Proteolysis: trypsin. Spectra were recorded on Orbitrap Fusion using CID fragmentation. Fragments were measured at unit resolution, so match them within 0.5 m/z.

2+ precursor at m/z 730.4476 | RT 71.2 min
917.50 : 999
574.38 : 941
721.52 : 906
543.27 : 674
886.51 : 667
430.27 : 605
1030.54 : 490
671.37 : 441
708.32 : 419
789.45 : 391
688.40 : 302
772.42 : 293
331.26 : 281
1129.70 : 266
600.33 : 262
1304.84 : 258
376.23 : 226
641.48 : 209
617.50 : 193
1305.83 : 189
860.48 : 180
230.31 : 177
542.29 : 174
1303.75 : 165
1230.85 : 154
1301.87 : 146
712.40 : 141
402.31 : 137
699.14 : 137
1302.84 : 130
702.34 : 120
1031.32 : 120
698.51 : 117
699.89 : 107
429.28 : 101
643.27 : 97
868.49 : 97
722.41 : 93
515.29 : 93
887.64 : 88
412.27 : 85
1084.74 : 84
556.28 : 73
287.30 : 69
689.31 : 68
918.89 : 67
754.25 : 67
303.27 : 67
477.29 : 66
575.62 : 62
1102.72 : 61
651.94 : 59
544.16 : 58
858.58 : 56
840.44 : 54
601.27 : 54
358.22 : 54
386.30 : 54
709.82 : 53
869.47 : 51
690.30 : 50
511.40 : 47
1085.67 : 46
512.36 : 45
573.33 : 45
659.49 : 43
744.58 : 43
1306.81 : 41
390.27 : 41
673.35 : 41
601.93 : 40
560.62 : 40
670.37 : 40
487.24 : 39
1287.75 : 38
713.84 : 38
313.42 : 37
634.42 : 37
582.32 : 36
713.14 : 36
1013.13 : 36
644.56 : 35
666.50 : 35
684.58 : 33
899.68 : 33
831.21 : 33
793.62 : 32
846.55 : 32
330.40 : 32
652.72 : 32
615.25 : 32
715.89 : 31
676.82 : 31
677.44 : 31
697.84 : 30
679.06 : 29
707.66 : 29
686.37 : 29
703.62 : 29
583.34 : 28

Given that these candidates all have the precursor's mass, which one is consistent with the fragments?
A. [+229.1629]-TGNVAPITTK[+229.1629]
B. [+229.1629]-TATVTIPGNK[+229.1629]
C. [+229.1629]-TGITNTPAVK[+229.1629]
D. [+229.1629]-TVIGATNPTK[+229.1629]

Select D ([+229.1629]-TVIGATNPTK[+229.1629]).

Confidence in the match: very strong, 99%
Fragment annotation: a(1)+ at 303.27 | b(1)+ at 331.26 | y(1)-H2O+ at 358.22 | y(1)+ at 376.23 | a(2)+ at 402.31 | b(2)-H2O+ at 412.27 | b(2)+ at 430.27 | y(2)+ at 477.29 | a(3)+ at 515.29 | b(3)+ at 543.27 | b(3)+ M+1 at 544.16 | y(3)+ at 574.38 | b(4)-H2O+ at 582.32 | b(4)+ at 600.33 | b(4)+ M+1 at 601.27 | y(4)-H2O+ at 670.37 | b(5)+ at 671.37 | y(4)+ at 688.40 | y(4)+ M+1 at 689.31 | precursor-H2O++ at 721.52 | b(6)+ at 772.42 | y(5)+ at 789.45 | y(6)+ at 860.48 | b(7)-H2O+ at 868.49 | b(7)+ at 886.51 | b(7)+ M+1 at 887.64 | y(7)+ at 917.50 | y(8)+ at 1030.54 | b(9)+ at 1084.74 | b(9)+ M+1 at 1085.67 | y(9)+ at 1129.70